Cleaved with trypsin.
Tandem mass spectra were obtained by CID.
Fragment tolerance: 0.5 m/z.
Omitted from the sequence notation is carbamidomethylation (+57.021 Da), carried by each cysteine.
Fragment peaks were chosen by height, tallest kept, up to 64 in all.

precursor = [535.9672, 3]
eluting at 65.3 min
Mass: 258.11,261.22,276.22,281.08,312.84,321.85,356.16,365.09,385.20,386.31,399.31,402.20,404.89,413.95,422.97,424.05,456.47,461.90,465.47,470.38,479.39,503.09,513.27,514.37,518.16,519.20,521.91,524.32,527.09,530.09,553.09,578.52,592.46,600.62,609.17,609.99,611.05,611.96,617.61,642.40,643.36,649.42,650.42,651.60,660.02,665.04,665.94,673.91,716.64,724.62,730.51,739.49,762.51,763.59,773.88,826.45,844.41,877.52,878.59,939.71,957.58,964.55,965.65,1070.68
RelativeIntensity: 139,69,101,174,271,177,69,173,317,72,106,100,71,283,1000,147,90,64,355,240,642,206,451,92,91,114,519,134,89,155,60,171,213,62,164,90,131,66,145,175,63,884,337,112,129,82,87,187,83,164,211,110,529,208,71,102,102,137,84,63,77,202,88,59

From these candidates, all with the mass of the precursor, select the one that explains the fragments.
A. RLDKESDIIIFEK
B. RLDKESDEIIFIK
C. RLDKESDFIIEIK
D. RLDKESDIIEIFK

RLDKESDIIIFEK, labeled A. Compare the matched b and y ions: 19 for A, 14 for B, 15 for C and 17 for D.

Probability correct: 0.99
Assigned peaks: 422.97: b7++ | 649.42: y5+ | 479.39: b8++ | 762.51: y6+ | 513.27: b4+ | 650.42: y5+ isotope | 385.20: b3+ | 413.95: b7-H2O++ | 470.38: b8-H2O++ | 592.46: b10++ | 730.51: b12++ | 763.59: y6+ isotope | 964.55: y8+ | 321.85: b5++ | 642.40: b5+ | 530.09: parent-H2O+++ | 877.52: y7+ | 660.02: y11-H2O++ | 826.45: b7-H2O+ | 844.41: b7+ | 276.22: y2+ | 514.37: b4+ isotope | 965.65: y8+ isotope | 665.94: b11++ | 878.59: y7+ isotope | 957.58: b8+ | 386.31: b3+ isotope | 356.16: b6-H2O++ | 643.36: b5+ isotope | 1070.68: b9+